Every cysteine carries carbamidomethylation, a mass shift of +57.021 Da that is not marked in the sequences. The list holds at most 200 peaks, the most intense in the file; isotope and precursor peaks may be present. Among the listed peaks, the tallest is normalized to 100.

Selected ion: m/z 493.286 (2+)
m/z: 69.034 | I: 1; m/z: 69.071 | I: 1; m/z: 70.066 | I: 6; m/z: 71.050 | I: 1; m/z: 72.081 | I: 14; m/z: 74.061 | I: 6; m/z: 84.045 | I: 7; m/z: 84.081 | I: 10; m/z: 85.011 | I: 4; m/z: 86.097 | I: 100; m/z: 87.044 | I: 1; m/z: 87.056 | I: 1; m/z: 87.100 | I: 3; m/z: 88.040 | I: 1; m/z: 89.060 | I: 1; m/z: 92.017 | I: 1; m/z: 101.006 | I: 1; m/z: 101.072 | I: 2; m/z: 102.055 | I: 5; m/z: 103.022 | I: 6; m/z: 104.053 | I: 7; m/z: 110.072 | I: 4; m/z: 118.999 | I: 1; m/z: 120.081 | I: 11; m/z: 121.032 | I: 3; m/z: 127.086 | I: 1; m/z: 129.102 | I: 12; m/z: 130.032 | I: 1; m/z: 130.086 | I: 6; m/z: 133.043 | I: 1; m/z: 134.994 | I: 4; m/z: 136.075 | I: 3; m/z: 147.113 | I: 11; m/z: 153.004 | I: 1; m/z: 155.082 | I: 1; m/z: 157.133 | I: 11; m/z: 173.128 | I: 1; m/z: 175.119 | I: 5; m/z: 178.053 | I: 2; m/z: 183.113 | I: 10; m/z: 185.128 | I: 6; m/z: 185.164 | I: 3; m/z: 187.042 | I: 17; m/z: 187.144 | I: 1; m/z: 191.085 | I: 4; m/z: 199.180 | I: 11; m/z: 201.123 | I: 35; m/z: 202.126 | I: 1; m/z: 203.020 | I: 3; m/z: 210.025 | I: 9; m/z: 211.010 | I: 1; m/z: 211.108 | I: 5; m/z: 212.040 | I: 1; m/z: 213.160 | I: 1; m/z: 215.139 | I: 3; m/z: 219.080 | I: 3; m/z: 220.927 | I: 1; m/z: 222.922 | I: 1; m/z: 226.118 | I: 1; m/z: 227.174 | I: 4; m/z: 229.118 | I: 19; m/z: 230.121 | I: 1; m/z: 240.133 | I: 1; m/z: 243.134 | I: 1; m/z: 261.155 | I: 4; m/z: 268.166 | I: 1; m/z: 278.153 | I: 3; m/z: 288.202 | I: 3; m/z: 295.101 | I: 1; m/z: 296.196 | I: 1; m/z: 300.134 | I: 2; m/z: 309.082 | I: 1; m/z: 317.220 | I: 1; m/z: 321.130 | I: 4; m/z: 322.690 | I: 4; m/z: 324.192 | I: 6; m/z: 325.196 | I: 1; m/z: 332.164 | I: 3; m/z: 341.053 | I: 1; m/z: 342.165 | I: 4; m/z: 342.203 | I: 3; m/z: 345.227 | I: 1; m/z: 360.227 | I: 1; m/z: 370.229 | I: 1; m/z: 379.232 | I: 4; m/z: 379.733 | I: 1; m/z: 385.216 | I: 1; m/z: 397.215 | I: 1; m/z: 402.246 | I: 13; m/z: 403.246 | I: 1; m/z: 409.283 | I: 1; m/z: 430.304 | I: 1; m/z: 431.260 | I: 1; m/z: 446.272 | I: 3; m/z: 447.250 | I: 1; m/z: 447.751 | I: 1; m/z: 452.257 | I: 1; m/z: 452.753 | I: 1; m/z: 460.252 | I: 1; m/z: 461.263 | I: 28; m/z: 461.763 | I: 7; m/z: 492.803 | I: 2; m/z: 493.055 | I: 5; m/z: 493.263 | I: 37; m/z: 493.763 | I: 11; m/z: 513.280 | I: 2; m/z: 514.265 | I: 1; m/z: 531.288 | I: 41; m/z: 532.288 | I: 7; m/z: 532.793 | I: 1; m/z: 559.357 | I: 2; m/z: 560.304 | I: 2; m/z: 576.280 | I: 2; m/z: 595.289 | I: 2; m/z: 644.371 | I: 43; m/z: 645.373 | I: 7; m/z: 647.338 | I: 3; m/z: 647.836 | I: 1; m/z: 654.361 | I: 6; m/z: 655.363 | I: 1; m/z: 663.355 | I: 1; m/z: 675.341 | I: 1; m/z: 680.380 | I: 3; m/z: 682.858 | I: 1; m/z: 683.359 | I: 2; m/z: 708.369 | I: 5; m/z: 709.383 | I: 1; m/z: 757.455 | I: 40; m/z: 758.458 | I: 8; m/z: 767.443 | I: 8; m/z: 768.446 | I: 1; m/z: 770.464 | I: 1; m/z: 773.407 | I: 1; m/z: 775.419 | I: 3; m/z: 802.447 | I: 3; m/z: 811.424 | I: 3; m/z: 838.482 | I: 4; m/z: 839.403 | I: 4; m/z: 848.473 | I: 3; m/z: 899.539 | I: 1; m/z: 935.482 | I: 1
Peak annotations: [(175.12, "y(1)+"), (288.20, "y(2)+"), (402.25, "y(3)+"), (531.29, "y(4)+"), (644.37, "y(5)+"), (322.69, "y(5)++"), (757.46, "y(6)+"), (379.23, "y(6)++"), (229.12, "b(2)+"), (342.20, "b(3)+"), (385.22, "y(3)-NH3+"), (513.28, "y(4)-H2O+"), (514.27, "y(4)-NH3+"), (370.23, "y(6)-H2O++"), (211.11, "b(2)-H2O+"), (324.19, "b(3)-H2O+"), (102.06, "a(1)+"), (201.12, "a(2)+"), (185.16, "internal VL-CO"), (199.18, "internal LL-CO"), (213.16, "internal VL"), (215.14, "internal LE-CO"), (227.17, "internal LL"), (243.13, "internal LE"), (72.08, "imm(V)"), (84.05, "imm(E-H2O)"), (86.10, "imm(L/I)"), (87.06, "imm(N)"), (87.10, "imm(L/I) 13C"), (202.13, "a(2)+ 13C"), (230.12, "b(2)+ 13C"), (325.20, "b(3)-H2O+ 13C"), (379.73, "y(6)++ 13C"), (403.25, "y(3)+ 13C"), (532.29, "y(4)+ 13C"), (645.37, "y(5)+ 13C"), (758.46, "y(6)+ 13C")]
Best hit: EVLLENLR
Confidence: 99%
Formula: C43H76N12O14
Explained intensity: 52%
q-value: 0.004
Observed mass: 984.557 Da

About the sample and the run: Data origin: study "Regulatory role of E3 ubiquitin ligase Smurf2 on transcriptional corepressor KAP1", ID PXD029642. This sample is of Homo sapiens origin. The sample was digested using trypsin. MS/MS on Q Exactive, fragmentation by HCD.